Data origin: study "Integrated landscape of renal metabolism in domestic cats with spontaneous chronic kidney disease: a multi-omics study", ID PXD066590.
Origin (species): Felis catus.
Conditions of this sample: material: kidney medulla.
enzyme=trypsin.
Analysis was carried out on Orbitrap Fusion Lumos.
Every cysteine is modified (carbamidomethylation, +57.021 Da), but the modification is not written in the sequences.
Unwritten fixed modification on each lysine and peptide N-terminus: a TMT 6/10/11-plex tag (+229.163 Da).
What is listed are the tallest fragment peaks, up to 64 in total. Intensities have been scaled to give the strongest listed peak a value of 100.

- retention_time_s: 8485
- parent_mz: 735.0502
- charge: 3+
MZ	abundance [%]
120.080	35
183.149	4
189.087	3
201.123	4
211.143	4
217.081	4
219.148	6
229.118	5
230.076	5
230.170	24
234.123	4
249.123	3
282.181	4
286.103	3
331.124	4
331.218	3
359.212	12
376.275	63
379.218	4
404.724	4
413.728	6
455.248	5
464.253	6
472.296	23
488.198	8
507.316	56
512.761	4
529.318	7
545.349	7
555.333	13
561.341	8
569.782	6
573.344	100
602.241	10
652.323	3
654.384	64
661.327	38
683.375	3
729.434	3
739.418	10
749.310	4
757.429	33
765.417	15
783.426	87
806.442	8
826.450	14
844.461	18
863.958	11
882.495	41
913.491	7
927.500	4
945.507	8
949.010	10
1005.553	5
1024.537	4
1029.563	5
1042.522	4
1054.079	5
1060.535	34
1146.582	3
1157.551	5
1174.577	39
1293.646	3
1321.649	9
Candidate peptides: {"ELTPSSTDNFVEFMK": "confident"}
Precursor mass error: +0.2 ppm; Matched intensity: 81%; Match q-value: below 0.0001
Fragment annotation: {"b(3)+": 573.34, "y(4)+": 783.43, "y(3)+": 654.38, "y(1)+": 376.28, "y(2)+": 507.32, "y(5)+": 882.50, "b(9)+": 1174.58, "immonium F": 120.08, "b(8)+": 1060.54, "b(5)+": 757.43, "tag ion": 230.17, "b(2)+": 472.30, "b(6)+": 844.46, "y(4)-H2O+": 765.42, "b(6)-H2O+": 826.45, "b(3)-H2O+": 555.33, "b(1)+": 359.21, "PSSTDN internal": 602.24, "b(5)-H2O+": 739.42, "b(10)+": 1321.65, "PSSTD internal": 488.20, "b(7)+": 945.51, "a(3)+": 545.35, "DN internal": 230.08, "b(9)-NH3+": 1157.55, "VE internal": 229.12, "y(6)+": 1029.56, "TDN internal": 331.12, "b(7)-H2O+": 927.50, "TD internal": 217.08, "b(8)-H2O+": 1042.52, "VE-CO internal": 201.12, "a(10)+": 1293.65, "a(1)+": 331.22, "ST internal": 189.09, "a(9)+": 1146.58, "a(5)+": 729.43}